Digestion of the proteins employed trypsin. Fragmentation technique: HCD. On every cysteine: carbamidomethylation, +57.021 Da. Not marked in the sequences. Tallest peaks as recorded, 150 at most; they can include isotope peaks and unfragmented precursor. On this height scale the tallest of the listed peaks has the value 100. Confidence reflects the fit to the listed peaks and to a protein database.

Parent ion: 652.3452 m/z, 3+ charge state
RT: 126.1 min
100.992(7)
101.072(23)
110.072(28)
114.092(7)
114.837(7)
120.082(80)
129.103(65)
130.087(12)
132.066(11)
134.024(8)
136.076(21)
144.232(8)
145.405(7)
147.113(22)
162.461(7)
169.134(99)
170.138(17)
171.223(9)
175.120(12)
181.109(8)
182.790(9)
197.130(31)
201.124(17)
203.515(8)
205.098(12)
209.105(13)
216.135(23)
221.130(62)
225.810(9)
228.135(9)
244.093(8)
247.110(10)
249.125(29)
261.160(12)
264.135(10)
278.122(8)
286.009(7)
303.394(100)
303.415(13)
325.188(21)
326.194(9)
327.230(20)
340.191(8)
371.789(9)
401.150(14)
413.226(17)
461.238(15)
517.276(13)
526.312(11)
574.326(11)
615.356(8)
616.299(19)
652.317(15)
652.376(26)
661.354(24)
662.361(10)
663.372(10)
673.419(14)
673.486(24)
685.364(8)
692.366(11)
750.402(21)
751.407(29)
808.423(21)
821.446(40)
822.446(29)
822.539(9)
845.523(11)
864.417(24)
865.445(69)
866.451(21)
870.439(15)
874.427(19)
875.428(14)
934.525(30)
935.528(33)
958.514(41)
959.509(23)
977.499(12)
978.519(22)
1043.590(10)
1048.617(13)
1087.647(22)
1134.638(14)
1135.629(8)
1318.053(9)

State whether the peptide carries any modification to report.
No, none to report.

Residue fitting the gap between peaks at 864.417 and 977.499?
Observed difference: 113.082. Matching residue: leucine or isoleucine (L/I). Residue mass: 113.084.

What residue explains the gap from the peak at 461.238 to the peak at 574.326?
They sit 113.088 apart, and that matches leucine or isoleucine (L/I) (residue mass 113.084).

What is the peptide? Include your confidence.
TFLSKDGDLLGFSINAEK
Probability correct: 0.99

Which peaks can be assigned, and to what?
147.113 is y1 | 461.238 is y4 | 574.326 is y5 | 661.354 is y6 | 808.423 is y7 | 865.445 is y8 | 249.125 is b2 | 692.366 is b6 | 864.417 is b8 | 977.499 is b9 | 129.103 is y1-H2O | 130.087 is y1-NH3 | 221.130 is a2 | 120.082 is imm. F | 662.361 is y6 isotope | 866.451 is y8 isotope